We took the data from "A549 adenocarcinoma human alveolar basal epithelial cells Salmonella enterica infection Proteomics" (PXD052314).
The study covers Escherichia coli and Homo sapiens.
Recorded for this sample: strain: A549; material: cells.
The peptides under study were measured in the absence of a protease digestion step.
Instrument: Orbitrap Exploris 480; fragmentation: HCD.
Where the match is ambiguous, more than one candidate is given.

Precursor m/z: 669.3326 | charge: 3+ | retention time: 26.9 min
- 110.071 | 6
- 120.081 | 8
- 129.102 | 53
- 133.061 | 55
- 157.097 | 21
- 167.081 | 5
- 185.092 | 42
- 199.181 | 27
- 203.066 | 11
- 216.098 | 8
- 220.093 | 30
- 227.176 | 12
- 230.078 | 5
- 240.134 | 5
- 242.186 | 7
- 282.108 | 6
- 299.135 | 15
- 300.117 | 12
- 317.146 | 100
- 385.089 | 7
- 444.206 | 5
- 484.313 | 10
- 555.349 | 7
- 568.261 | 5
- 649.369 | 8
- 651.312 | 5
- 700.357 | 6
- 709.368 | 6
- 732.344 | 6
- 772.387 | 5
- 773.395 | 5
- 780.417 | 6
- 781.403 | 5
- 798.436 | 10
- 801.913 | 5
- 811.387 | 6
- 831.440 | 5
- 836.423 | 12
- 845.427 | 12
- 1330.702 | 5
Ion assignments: y1 = 133.061; y2 = 220.093; y3 = 317.146; b2 = 227.176; b4 = 484.313; b5 = 555.349; b7 = 798.436; b11 = 1330.702; b12^2 = 709.368; b13^2 = 773.395; b14^2 = 801.913; b15^2 = 845.427; y2-NH3 = 203.066; y3-H2O = 299.135; y3-NH3 = 300.117; b7-NH3 = 781.403; b15-H2O^2 = 836.423; a2 = 199.181; int(SP-CO) = 157.097; int(SP-H2O) = 167.081; int(SP) = 185.092; int(SQ) = 216.098; int(LK) = 242.186; int(KEAD) = 444.206; Imm-F = 120.081
Match: ILKEADQKEQFSQGSPSN
Probability correct: 0.99
Modifications: none
Elemental formula: C85H136N24O32
Monoisotopic mass: 2004.9752 Da
Backbone bonds with an ion: 11 of 17
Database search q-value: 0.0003
Protein match: Fructose-2,6-bisphosphatase TIGAR (TIGAR, Q9NQ88)
Organism: Homo sapiens